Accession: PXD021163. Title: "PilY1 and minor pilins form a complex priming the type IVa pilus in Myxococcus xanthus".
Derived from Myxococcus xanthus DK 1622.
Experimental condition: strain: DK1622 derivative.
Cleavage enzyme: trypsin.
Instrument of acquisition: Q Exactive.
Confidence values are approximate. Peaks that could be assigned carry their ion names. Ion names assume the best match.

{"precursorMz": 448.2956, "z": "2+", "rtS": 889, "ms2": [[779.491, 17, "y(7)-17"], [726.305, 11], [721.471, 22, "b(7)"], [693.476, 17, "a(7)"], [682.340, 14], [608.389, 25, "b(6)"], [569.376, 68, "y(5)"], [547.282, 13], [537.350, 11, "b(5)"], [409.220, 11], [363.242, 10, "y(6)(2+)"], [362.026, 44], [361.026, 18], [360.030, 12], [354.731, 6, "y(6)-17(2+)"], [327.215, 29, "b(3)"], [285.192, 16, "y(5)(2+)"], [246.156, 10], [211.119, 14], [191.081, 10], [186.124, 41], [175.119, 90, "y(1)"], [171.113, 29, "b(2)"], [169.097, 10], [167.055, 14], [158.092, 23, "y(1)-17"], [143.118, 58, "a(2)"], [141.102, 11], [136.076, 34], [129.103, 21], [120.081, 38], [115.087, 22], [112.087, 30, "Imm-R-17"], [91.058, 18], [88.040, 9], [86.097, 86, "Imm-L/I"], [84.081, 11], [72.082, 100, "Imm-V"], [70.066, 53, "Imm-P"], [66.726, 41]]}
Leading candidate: VARPLALR (possible) or VARPLAIR (possible)
The I/L forms fit the peaks equally well.